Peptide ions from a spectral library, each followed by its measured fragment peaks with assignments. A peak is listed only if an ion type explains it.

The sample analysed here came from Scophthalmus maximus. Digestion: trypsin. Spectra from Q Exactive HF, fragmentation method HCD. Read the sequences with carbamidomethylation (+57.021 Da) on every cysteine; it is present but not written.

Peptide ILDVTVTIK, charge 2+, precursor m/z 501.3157
129.102	101	y1-H2O
130.086	65	y1-NH3
147.113	104	y1
199.180	719	a2
227.176	170	b2
260.198	84	y2
342.203	104	b3
361.245	95	y3
561.359	125	y5
660.427	137	y6
775.455	999	y7
888.540	379	y8
P(correct): 0.99

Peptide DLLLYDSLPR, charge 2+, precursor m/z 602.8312
136.076	334	imm(Y)
175.119	218	y1
201.123	932	a2
229.118	939	b2
272.172	154	y2
342.202	477	b3
472.289	279	y4
587.317	355	y5
750.377	999	y6
863.463	803	y7
976.546	339	y8
P(correct): 0.99

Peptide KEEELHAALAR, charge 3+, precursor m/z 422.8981
110.071	999	imm(H)
158.093	81	y1-NH3
175.119	451	y1
229.130	73	y2-NH3
246.156	93	y2
258.144	75	b2
315.161	72	b5²⁺
319.690	315	y6²⁺
359.243	130	y3
375.175	137	b6-NH3²⁺
376.233	66	y7²⁺
383.692	154	b6²⁺
417.224	523	precursor-NH3³⁺
430.277	383	y4
496.271	113	y9-H2O²⁺
501.314	764	y5
505.278	140	y9²⁺
560.789	209	y10-H2O²⁺
569.795	305	y10²⁺
612.284	102	b5-NH3
629.313	153	b5
638.375	206	y6
880.499	69	y8
P(correct): 0.99

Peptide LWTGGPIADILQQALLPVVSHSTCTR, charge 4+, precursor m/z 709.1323
159.092	74	imm(W)
169.134	67	int(PV-CO)
185.129	108	int(IA)
197.129	101	int(PV)
199.181	81	int(IL-CO)
200.103	68	int(QA)
227.177	60	int(IL)
242.150	172	int(LQ)
257.125	104	int(QQ)
272.176	193	a2
300.170	273	b2
313.188	116	int(QAL)
441.247	68	int(LQQA)
474.222	64	y8²⁺
515.258	73	b5
572.282	993	y10²⁺
612.309	111	b6
624.281	90	y5
628.824	244	y11²⁺
629.328	273	y11²⁺ M+1
685.366	280	y12²⁺
707.382	79	b7-H2O
720.888	295	y13²⁺
725.396	159	b7
761.344	92	y6
776.407	201	y14-NH3²⁺
784.915	242	y14²⁺
839.933	65	y15-H2O²⁺
840.435	205	y15-NH3²⁺
848.360	214	y7
848.945	134	y15²⁺
893.449	124	b9-H2O
905.501	115	y16²⁺
911.462	418	b9
947.440	150	y8
1006.537	146	b10-H2O
1024.544	217	b10
1046.513	72	y9
1137.624	66	b11
1143.557	999	y10
1256.647	119	y11
P(correct): 0.99

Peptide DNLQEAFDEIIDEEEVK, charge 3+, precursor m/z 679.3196
120.081	467	imm(F)
129.102	127	y1-H2O
130.086	57	y1-NH3
147.113	162	y1
199.181	93	int(II-CO)
201.124	65	int(ID-CO)
202.083	40	a2
213.051	42	b2-NH3
227.176	45	int(II)
229.118	82	int(ID)
230.077	375	b2
242.150	52	int(LQ)
245.077	207	int(DE)
246.182	140	y2
258.109	69	int(QE)
259.093	68	int(EE)
263.105	91	int(FD)
329.147	80	int(QEA)
343.162	119	b3
358.162	69	int(DEI)
371.194	38	int(LQE)
375.224	37	y3
392.148	58	int(FDE)
431.213	69	y7²⁺
454.192	41	b4-NH3
463.183	42	int(EAFD)
471.220	94	b4
504.265	90	y4
600.263	121	b5
615.294	54	y5-H2O
633.305	247	y5
654.273	113	b6-NH3
671.294	136	b6
748.336	893	y6
818.368	87	b7
861.420	999	y7
916.370	37	b8-NH3
933.403	60	b8
1062.438	164	b9
1103.548	63	y9
1218.578	73	y10
P(correct): 0.99